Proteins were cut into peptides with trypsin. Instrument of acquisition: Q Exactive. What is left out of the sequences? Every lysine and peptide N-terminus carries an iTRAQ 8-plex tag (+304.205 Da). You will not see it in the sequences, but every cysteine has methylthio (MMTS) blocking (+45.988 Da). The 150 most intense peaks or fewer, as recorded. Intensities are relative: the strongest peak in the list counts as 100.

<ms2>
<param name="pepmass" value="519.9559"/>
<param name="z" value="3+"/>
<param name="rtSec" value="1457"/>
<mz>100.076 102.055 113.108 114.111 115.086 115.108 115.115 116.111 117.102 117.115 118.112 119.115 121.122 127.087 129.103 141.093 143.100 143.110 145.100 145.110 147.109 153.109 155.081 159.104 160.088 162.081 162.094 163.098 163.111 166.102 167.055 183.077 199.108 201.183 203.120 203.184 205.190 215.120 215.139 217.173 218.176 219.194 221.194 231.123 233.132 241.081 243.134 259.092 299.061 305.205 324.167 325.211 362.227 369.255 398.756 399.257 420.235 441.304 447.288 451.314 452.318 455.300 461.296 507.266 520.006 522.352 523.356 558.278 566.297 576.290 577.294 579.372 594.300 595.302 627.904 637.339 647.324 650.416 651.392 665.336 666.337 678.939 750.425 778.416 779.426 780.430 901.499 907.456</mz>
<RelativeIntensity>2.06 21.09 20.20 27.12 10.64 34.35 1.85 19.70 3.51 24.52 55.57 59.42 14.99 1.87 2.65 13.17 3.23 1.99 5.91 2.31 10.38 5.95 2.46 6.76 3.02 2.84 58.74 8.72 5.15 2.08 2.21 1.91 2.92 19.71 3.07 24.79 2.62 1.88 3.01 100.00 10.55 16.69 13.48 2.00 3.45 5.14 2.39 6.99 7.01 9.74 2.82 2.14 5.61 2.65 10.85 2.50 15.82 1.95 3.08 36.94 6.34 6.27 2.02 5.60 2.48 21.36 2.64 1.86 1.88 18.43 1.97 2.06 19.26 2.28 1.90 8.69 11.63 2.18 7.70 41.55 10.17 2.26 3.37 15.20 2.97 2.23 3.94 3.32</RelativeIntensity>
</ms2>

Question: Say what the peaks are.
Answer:
119.115 reporter ion
118.112 reporter ion
665.336 b4
451.314 y1
115.108 reporter ion
114.111 reporter ion
117.115 reporter ion
522.352 y2
102.055 imm. E
113.108 reporter ion
116.111 reporter ion
594.300 b3
576.290 b3-H2O
420.235 b1
778.416 b5
121.122 reporter ion
647.324 b4-H2O
666.337 b4 iso1
637.339 a4
651.392 y3
452.318 y1 iso1
507.266 b2
117.102 reporter ion
750.425 a5
907.456 b6
779.426 parent^2
523.356 y2 iso1
595.302 b3 iso1
577.294 b3-H2O iso1
566.297 a3
115.115 reporter ion

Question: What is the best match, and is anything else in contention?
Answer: DSSALEEAK, probability 99%

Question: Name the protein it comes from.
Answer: N-acetylglucosamine-6-phosphate deacetylase (AMDHD2, A0A0V1KDP7), residues 21 to 29 (not unique: other genes encoding it, 6).

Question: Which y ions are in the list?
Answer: y1, y2 and y3.